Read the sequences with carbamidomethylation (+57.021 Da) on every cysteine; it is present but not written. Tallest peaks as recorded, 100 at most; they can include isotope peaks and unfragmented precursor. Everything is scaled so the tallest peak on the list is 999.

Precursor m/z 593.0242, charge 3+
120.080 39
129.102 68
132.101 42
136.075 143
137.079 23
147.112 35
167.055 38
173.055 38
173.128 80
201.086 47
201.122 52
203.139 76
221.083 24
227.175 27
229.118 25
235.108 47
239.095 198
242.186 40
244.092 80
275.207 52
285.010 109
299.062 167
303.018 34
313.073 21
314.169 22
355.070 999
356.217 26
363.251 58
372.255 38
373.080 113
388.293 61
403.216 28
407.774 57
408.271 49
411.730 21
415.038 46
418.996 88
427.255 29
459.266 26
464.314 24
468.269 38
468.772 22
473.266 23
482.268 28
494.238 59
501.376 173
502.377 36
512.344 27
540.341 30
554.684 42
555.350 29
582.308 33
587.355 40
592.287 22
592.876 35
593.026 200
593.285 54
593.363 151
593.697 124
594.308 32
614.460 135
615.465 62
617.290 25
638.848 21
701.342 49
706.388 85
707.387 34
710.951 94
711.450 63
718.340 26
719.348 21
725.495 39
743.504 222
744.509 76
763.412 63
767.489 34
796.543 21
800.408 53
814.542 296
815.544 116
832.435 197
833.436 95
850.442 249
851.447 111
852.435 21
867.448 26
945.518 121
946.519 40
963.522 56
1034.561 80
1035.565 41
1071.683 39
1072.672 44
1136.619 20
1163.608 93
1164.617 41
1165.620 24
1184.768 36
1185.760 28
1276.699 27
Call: DGALHVIGSLAEILLKK 99%
Elemental formula: C81H141N21O23 | Precursor error: -0.1 ppm | Share of listed intensity explained: 60% | Source protein: Importin-8 (IPO8, O15397) | Location: 431-447 | Organism: Homo sapiens | Order not fixed by the main ion series: none
Identified fragments:
147.112 → y1
275.207 → y2
388.293 → y3
501.376 → y4
614.460 → y5
743.504 → y6
372.255 → y6^2
814.542 → y7
407.774 → y7^2
464.314 → y8^2
1071.683 → y10
1184.768 → y11
710.951 → y13^2
767.489 → y14^2
554.684 → y16^3
173.055 → b2
244.092 → b3
494.238 → b5
706.388 → b7
763.412 → b8
850.442 → b9
963.522 → b10
482.268 → b10^2
1034.561 → b11
1163.608 → b12
582.308 → b12^2
1276.699 → b13
638.848 → b13^2
129.102 → y1-H2O
725.495 → y6-H2O
363.251 → y6-H2O^2
832.435 → b9-H2O
945.518 → b10-H2O
473.266 → b10-H2O^2
587.355 → precursor-NH3^3
593.026 → precursor^3
173.128 → internal SL-CO
201.086 → internal AE
201.122 → internal SL
227.175 → internal IL
242.186 → internal LK
314.169 → internal LAE
356.217 → internal EIL
427.255 → internal LAEI
502.377 → y4+i
593.363 → precursor^3+i
593.697 → precursor^3+2i
615.465 → y5+i
707.387 → b7+i
711.450 → y13^2+i
744.509 → y6+i
815.544 → y7+i
833.436 → b9-H2O+i
851.447 → b9+i
946.519 → b10-H2O+i
1035.565 → b11+i
1164.617 → b12+i
1165.620 → b12+2i
1185.760 → y11+i

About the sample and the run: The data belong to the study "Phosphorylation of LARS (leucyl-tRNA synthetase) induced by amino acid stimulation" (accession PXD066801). Biological source: Homo sapiens. Recorded for this sample: strain: HEK293T; material: cells; genotype: overexpression of FLAG-tagged LARS; extract: anti-FLAG affinity purification, in-gel digest of LARS band. Protein cleavage by trypsin. Instrument used: Orbitrap Eclipse.